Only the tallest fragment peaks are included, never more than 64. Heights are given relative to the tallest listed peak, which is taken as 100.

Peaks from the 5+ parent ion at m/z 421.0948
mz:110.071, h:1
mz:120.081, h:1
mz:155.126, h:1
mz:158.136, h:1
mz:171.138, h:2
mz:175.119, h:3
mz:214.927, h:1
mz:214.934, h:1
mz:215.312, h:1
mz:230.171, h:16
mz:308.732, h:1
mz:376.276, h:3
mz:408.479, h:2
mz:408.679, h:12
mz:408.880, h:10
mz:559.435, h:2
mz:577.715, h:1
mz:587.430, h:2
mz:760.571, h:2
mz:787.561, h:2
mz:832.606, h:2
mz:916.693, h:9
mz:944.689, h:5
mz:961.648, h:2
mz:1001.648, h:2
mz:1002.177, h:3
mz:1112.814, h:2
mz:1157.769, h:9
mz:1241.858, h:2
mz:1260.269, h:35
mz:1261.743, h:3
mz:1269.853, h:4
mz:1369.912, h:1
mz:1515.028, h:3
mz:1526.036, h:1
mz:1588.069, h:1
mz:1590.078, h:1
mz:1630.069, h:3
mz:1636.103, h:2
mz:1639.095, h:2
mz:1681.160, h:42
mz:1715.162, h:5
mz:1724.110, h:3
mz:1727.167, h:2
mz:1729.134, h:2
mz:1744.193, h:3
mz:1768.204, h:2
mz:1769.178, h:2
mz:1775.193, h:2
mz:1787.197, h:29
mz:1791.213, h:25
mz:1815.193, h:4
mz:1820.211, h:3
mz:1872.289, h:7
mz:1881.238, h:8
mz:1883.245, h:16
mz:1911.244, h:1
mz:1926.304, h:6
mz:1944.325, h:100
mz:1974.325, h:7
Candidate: (+229.16)-K(+229.16)K(+229.16)PVEVK(+229.16)K(+229.16), highly likely
Mods: a TMT 6/10/11-plex tag on the N-terminus, a TMT 6/10/11-plex tag on K1, a TMT 6/10/11-plex tag on K2, a TMT 6/10/11-plex tag on K7 and a TMT 6/10/11-plex tag on K8 | Formula: C84[13C]20H182N17[15N]5O21 | Calculated mass: 2100.4373 Da | Mass error: +0.2 ppm | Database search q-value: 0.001 | Measured neutral mass: 2100.438 Da
Peak assignments:
230.171 whole tag
1157.769 y6
916.693 a2
944.689 b2
1269.853 b5
376.276 y1
1515.028 y7
559.435 a1
587.430 b1
1241.858 a5
961.648 y4
832.606 y3

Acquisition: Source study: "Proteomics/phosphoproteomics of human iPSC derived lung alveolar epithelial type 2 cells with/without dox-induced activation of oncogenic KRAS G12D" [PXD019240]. Origin (species): Homo sapiens. The sample: strain: iPSC line with NKX2-1 GFP and SFTPC tdTomato reporters; material: iPSC-derived alveolar epithelial type 2 cells; genotype: doxycycline-inducible KRAS G12D in AAVS1; extract: phosphopeptide enrichment; tmt mix: doxycycline vs vehicle. Proteins were cut into peptides with trypsin. The data come from Q Exactive HF-X. Where isotope peaks gave a fragment's charge, it was converted to its singly charged m/z.